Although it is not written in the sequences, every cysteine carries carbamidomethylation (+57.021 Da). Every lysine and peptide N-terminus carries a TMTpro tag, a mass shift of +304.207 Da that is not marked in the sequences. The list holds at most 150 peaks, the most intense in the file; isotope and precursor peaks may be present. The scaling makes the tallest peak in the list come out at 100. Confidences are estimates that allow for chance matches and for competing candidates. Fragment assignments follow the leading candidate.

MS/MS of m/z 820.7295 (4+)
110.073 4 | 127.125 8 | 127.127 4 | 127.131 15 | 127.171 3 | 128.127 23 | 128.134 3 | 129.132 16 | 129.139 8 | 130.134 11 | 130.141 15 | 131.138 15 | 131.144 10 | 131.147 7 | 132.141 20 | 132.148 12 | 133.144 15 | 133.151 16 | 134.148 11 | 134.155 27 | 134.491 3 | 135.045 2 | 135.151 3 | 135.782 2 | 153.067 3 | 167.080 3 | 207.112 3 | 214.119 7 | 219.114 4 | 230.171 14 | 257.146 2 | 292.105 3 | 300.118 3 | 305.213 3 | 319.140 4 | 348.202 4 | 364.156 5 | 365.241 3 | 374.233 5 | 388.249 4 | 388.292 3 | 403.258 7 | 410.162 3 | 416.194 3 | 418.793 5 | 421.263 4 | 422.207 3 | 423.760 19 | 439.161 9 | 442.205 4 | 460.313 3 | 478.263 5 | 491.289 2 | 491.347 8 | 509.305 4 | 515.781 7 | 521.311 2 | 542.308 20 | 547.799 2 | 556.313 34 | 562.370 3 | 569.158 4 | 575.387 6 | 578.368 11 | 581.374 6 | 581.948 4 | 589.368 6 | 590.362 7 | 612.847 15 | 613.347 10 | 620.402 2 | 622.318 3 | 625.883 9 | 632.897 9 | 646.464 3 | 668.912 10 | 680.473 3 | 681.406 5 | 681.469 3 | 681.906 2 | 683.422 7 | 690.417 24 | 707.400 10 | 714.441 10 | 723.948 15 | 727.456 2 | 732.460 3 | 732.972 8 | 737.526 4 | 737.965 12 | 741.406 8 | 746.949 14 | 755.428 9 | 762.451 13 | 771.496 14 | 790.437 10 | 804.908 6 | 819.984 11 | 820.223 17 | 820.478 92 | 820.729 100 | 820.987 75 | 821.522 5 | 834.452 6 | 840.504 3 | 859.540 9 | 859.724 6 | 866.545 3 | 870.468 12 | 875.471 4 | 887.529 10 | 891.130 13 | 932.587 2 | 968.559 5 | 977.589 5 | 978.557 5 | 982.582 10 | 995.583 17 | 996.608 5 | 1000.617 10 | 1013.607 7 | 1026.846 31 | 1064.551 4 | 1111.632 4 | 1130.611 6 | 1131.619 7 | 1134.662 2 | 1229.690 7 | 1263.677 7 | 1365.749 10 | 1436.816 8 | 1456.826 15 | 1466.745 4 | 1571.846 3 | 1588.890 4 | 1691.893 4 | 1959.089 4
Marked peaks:
110.073  Imm-H
127.125  reporter ion
127.127  reporter ion
127.131  reporter ion
128.127  reporter ion
128.134  reporter ion
129.132  reporter ion
129.139  reporter ion
130.134  reporter ion
130.141  reporter ion
131.138  reporter ion
131.144  reporter ion
131.147  reporter ion
132.141  reporter ion
132.148  reporter ion
133.144  reporter ion
133.151  reporter ion
134.148  reporter ion
134.155  reporter ion
135.151  reporter ion
305.213  cleaved tag
491.289  b1
562.370  a2
590.362  b2
714.441  y7^2
762.451  b14^3
820.729  parent^4
820.987  parent^4+i
870.468  b12^2
887.529  b5
977.589  y11^2
978.557  y6-17
995.583  y6
1130.611  b7
1131.619  b7+i
1134.662  b14-17^2
1229.690  b8
1365.749  b18^2
Match: WVPSLNEVPLHYLKPNSFVK [90%]
Modified residues: only the fixed ones
Molecular formula: C138[13C]21H246N30[15N]6O37
Calculated mass: 3278.9001 Da
Error: -3.4 ppm
Matched intensity: 41%
From protein: Mini-chromosome maintenance complex-binding protein (MCMBP, Q9BTE3)
Protein's organism: Homo sapiens
Residues the ladder does not order: P3-L5, N6-E7, L10-Y12, P15-F18, V19-K20

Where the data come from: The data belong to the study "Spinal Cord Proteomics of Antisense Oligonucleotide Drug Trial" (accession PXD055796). Organism(s): Homo sapiens. Urea lysis, LysC/trypsin digestion, HLB desalting, TMT labelling with a pooled internal standard per batch, high-pH reversed-phase offline fractionation, nano C18 180-min gradient, data-dependent HCD MS/MS on Orbitrap Astral. Sample conditions: run type: fraction series; material: spinal cord tissue; extract: high-pH reversed-phase peptide fraction; fraction: 54. Enzyme: trypsin. Fragment spectra were generated by HCD and measured on Orbitrap Astral.